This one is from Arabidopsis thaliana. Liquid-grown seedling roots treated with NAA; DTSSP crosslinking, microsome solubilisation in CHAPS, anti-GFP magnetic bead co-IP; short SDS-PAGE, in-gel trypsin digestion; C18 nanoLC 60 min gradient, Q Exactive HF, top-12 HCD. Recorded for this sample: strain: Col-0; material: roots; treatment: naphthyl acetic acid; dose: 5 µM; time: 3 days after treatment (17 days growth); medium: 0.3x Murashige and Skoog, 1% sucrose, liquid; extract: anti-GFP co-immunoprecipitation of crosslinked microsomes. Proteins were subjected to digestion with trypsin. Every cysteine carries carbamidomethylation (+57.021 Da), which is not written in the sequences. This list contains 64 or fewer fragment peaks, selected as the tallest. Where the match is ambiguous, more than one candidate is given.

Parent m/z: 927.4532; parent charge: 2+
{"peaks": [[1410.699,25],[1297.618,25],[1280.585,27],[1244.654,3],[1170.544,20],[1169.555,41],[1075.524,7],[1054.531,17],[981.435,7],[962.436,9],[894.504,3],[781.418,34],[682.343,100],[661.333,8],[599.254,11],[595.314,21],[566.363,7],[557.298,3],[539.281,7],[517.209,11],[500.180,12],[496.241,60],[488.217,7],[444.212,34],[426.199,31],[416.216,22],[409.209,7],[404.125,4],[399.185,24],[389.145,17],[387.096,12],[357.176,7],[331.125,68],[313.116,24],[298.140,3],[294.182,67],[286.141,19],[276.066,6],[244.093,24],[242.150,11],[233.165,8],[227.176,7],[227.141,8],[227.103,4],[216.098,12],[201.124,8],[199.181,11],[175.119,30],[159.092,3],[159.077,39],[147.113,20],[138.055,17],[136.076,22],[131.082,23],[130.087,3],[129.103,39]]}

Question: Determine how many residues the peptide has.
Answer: Peptide length = 17 residues.

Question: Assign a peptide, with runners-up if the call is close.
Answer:
#1 SAGDLLQDCLVSVSDFK	99%

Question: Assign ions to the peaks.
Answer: 682.343 y6 | 331.125 b4 | 294.182 y2 | 496.241 y4 | 1169.555 y10 | 129.103 y1-H2O | 159.077 b2 | 781.418 y7 | 444.212 b5 | 426.199 b5-H2O | 1280.585 y11-NH3 | 1297.618 y11 | 1410.699 y12 | 244.093 internal-QD | 313.116 b4-H2O | 131.082 a2 | 416.216 a5 | 595.314 y5 | 147.113 y1 | 286.141 internal-GDL | 1054.531 y9 | 216.098 b3 | 199.181 internal-LL-CO | 517.209 internal-LQDC | 242.150 internal-LQ | 227.176 internal-LL | 357.176 internal-LQD | 488.217 internal-DCLV | 539.281 b6-H2O | 409.209 y3 | 276.066 internal-DC | 404.125 internal-QDC | 130.087 y1-NH3 | 894.504 y8 | 557.298 b6

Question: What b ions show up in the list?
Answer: b2, b3, b4, b5 and b6.

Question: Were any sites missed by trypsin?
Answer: Missed cleavages: none.

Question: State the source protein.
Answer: AP-5 complex subunit beta-like protein (At3g19870, Q9LT22), residues 413 to 429.